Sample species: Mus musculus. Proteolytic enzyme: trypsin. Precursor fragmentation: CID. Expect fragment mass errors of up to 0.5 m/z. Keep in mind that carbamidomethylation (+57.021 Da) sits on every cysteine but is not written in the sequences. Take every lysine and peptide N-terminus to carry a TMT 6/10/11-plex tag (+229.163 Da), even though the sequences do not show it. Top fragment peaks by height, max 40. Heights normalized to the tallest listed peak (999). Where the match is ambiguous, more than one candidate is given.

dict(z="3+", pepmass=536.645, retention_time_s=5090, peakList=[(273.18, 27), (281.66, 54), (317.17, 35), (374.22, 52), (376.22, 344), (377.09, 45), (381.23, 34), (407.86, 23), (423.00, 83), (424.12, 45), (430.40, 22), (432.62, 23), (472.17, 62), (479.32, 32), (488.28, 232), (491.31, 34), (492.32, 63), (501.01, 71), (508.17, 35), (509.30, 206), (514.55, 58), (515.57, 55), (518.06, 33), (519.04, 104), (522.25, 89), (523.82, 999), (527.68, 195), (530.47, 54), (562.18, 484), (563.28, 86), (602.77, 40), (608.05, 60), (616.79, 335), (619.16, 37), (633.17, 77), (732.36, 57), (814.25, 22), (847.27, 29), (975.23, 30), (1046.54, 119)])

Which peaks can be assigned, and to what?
[(376.22, "y1 +K"), (562.18, "y2 +W"), (281.66, "y2^2"), (633.17, "y3 +A"), (317.17, "y3^2"), (381.23, "y4^2 +Q"), (619.16, "b3 +FIE"), (732.36, "b4 +I"), (847.27, "b5 +D"), (488.28, "b6^2 +Q"), (1046.54, "b7 +A"), (523.82, "b7^2"), (472.17, "b2-H2O"), (479.32, "b6-H2O^2"), (616.79, "b8^2 or y8^2"), (563.28, "y2 13C")]

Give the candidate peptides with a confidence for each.
FIEIDQAWK - very high, 99%

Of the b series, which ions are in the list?
b3, b4, b5, b6 and b7.